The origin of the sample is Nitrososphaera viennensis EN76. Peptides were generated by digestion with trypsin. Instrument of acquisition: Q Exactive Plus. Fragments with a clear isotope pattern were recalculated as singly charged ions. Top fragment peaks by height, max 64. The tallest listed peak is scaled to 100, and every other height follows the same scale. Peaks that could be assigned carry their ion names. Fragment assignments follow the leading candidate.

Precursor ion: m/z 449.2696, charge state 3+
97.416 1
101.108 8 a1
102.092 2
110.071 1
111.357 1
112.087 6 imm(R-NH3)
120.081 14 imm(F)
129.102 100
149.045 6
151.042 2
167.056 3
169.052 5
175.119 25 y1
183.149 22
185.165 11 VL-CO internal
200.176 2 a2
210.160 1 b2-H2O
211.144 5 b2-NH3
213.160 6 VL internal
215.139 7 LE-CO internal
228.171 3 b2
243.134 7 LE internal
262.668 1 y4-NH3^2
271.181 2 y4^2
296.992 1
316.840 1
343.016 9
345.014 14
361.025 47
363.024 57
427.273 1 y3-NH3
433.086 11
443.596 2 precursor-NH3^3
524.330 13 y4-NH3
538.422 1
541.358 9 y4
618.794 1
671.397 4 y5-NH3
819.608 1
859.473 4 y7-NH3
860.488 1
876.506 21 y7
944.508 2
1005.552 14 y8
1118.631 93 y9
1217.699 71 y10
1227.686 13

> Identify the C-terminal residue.
Arginine, i.e. R.

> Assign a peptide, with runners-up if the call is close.
KVLESTFPLRR - 0.99